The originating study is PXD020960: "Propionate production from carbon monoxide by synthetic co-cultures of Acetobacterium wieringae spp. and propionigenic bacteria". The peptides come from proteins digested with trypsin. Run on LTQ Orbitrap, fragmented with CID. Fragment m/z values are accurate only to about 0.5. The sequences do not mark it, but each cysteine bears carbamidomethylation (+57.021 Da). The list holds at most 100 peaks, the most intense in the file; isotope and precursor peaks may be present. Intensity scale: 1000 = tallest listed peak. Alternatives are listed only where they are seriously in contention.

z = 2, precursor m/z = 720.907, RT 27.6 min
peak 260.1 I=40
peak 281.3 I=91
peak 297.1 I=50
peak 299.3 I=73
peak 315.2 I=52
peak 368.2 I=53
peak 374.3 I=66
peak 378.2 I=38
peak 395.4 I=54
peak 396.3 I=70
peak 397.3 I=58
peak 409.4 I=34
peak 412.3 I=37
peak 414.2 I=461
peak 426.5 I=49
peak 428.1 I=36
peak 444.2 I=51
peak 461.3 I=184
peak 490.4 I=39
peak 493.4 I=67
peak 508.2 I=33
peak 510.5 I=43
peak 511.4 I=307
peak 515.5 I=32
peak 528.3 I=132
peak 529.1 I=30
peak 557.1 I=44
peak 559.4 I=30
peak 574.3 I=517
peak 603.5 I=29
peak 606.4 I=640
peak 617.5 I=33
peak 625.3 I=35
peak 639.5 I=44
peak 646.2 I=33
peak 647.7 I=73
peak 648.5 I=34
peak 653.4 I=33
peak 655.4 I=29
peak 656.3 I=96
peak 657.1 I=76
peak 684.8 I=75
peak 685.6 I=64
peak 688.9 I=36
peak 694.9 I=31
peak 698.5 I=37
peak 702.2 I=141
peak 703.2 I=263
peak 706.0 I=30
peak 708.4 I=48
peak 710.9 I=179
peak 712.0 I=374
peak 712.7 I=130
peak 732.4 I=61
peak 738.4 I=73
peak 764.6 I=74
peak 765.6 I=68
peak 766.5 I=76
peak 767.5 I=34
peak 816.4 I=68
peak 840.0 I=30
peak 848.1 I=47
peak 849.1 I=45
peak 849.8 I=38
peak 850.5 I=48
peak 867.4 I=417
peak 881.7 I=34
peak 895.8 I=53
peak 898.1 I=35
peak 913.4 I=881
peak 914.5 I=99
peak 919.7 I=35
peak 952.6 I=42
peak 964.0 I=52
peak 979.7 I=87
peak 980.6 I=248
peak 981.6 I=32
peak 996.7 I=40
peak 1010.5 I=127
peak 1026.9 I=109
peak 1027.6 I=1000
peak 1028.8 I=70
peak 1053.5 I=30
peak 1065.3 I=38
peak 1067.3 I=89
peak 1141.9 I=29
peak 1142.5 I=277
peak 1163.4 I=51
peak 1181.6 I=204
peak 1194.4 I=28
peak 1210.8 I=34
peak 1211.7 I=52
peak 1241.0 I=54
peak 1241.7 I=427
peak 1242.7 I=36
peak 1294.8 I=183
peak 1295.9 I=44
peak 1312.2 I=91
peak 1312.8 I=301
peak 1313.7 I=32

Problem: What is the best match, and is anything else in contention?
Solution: KAVDNPLELSNLK
Estimated confidence: firm

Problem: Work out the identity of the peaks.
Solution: 260.1 is y2; 281.3 is b3-H2O; 299.3 is b3; 374.3 is y3; 414.2 is b4; 444.2 is y4-NH3; 461.3 is y4; 528.3 is b5; 529.1 is b5 iso1; 574.3 is y5; 625.3 is b6; 703.2 is y6; 712.0 is p-H2O++; 712.7 is p-NH3++; 738.4 is b7; 816.4 is y7; 850.5 is b8-NH3; 867.4 is b8; 913.4 is y8; 914.5 is y8 iso1; 980.6 is b9; 981.6 is b9 iso1; 1010.5 is y9-NH3; 1027.6 is y9; 1142.5 is y10; 1181.6 is b11; 1241.7 is y11; 1242.7 is y11 iso1; 1294.8 is b12; 1295.9 is b12 iso1; 1312.8 is y12; 1313.7 is y12 iso1

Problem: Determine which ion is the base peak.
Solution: The m/z 1027.6 peak is y9, meaning the last 9 residues (NPLELSNLK), charge 1+.

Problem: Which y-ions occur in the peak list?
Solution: y2, y3, y4, y5, y6, y7, y8, y9, y10, y11 and y12.

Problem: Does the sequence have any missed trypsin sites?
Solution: missed=1; after K1.

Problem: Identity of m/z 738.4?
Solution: You are looking at b7 at m/z 738.4, which corresponds to the first 7 residues (KAVDNPL), charge 1+.